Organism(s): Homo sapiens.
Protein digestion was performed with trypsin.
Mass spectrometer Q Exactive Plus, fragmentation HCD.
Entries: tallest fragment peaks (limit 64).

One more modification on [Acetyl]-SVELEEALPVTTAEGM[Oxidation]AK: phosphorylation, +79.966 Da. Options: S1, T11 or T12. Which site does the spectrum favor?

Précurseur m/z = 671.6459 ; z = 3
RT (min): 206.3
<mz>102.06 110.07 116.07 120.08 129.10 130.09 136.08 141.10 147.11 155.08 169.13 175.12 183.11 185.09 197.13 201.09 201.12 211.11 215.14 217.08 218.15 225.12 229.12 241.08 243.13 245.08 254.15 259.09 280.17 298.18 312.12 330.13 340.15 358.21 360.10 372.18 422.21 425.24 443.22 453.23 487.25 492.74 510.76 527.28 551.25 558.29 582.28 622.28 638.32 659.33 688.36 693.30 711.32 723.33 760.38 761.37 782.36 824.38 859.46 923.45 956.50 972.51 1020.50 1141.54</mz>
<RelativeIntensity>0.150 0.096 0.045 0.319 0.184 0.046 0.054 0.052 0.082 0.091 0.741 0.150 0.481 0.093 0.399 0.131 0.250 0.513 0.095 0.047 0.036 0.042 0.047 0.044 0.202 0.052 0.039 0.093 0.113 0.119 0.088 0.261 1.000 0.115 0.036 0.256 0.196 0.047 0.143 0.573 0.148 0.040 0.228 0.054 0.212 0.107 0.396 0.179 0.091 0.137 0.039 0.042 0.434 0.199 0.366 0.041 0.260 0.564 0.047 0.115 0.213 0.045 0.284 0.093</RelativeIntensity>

It is on S1, making the peptide [Acetyl]-S[Phospho]VELEEALPVTTAEGM[Oxidation]AK. The ions y10++ at 510.76, y8+ at 824.38 and y10+ at 1020.50 fit S1 and not T11. The modification must be on S1, not on T12, to fit y10++ at 510.76, y8+ at 824.38 and y10+ at 1020.50.

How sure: 0.99
Annotation: b3-H3PO4+ (340.15); internal PV-CO (169.13); b4-H3PO4+ (453.23); y8+ (824.38); b2-H3PO4+ (211.11); b6-H3PO4+ (711.32); internal PV (197.13); b5-H3PO4+ (582.28); y8-CH4SO+ (760.38); y10+ (1020.50); internal EEA (330.13); b7-H3PO4+ (782.36); internal ELE (372.18); y2-NH3+ (201.12); y10++ (510.76); y10-CH4SO+ (956.50); y5+ (551.25); internal EL (243.13); y7+ (723.33); y4+ (422.21); y1-H2O+ (129.10); y6+ (622.28); E immonium (102.06); y5-CH4SO+ (487.25); internal LEEA (443.22); y7-CH4SO+ (659.33); internal EA (201.09); internal PVT (298.18); y4-CH4SO+ (358.21); y9+ (923.45); internal PVT-H2O (280.17); y11-H2O++ (558.29); internal EL-CO (215.14); internal EE (259.09); internal EEA-H2O (312.12); y1+ (147.11); internal VE (229.12); y9-CH4SO+ (859.46); y1-NH3+ (130.09); internal EE-H2O (241.08); internal EL-H2O (225.12); y2+ (218.15)